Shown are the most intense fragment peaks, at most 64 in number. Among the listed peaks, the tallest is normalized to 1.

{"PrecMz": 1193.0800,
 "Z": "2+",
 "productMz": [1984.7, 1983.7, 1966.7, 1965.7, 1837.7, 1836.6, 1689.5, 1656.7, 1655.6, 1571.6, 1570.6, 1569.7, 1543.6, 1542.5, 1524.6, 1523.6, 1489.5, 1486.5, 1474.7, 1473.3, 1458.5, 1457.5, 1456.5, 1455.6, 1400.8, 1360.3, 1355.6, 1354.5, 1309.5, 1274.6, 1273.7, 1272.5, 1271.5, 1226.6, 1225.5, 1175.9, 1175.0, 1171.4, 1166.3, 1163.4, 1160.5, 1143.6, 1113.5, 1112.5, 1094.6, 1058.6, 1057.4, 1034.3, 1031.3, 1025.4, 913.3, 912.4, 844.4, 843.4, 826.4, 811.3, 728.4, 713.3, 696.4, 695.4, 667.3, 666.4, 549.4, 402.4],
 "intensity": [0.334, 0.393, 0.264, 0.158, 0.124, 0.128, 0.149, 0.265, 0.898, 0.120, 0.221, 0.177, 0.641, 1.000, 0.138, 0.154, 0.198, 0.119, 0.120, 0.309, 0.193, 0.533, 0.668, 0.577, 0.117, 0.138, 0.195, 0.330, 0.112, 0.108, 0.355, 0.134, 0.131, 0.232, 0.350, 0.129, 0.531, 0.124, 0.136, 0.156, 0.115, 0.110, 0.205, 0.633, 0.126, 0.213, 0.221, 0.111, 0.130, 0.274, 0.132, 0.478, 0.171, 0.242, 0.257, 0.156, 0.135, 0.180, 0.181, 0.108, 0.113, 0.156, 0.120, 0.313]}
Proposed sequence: WN[Deamidated]TNNVLSTELSLTDFFPGTK
Match confidence: 0.90
Mods: deamidation on N2
Mass error: -3.4 ppm
Share of listed intensity explained: 69%
From protein: Voltage-dependent anion-selective channel (BEMITA_LOCUS10829, A0A9P0G139)
Position in protein: 83-103
Taxon: Bemisia tabaci
Peak identities:
402.4	y4
696.4	y6
713.3	b6-17
728.4	y13^2+
811.3	y7
826.4	b7-17
843.4	b7
912.4	y8
1025.4	y9
1031.3	b9
1112.5	y10
1113.5	y10 iso1
1160.5	b10
1225.5	y11
1226.6	y11 iso1
1273.7	b11
1274.6	b11 iso1
1354.5	y12
1355.6	y12 iso1
1360.3	b12
1455.6	y13
1456.5	b13-17
1457.5	b13-17 iso1
1542.5	y14
1543.6	y14 iso1
1655.6	y15
1656.7	y15 iso1
1689.5	b15
1836.6	b16
1837.7	b16 iso1
1965.7	b17-18 or y18-17
1966.7	b17-17
1983.7	b17
1984.7	b17 iso1

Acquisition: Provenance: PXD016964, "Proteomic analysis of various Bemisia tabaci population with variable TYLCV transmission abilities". The biological source of the sample is Bemisia tabaci. Recorded for this sample: material: whole adult insects; medium: cotton seedlings. Enzyme: trypsin. Instrument: LTQ Orbitrap Velos. MS2 resolution: low (0.5 m/z tolerance).